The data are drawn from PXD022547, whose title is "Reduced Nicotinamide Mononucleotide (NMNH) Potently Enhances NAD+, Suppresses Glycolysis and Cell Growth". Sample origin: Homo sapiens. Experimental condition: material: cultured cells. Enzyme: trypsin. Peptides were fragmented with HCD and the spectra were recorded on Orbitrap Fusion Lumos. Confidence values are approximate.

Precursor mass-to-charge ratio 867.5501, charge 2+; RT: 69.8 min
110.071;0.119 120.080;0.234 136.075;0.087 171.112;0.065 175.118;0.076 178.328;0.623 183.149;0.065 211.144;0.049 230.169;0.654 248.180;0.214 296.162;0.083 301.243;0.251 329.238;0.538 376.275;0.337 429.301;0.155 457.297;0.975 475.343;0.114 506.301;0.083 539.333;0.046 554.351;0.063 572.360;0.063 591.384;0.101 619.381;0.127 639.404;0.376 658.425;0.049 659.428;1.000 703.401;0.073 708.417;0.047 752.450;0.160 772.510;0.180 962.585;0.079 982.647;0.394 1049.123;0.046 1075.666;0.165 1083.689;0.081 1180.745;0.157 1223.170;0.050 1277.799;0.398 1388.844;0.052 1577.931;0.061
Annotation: 659.428: y4, 457.297: b2, 230.169: intact tag, 329.238: b1, 1277.799: y10, 982.647: y7, 639.404: y10^2, 376.275: y1, 301.243: a1, 772.510: y5, 1075.666: b8, 752.450: b5, 1180.745: y9, 429.301: a2, 619.381: internal PPTPLL, 475.343: y2, 296.162: internal PPT, 1083.689: y8, 962.585: b7, 183.149: internal PL-CO, 554.351: b3, 1388.844: y11-NH3, 211.144: internal PL
Suggested sequence: [TMT6plex]-VQPPTPLLPSVK[TMT6plex] 99%
Formula: C76[13C]8H142N16[15N]2O20
Calculated mass: 1733.0857 Da
Cleavages seen: 9 of 11
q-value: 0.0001
From protein: Bromodomain-containing protein 4 (BRD4, O60885)
Protein positions: 938-949
Organism: Homo sapiens
Observed mass: 1733.086 Da
Order not fixed by the main ion series: P6-L7, P9-S10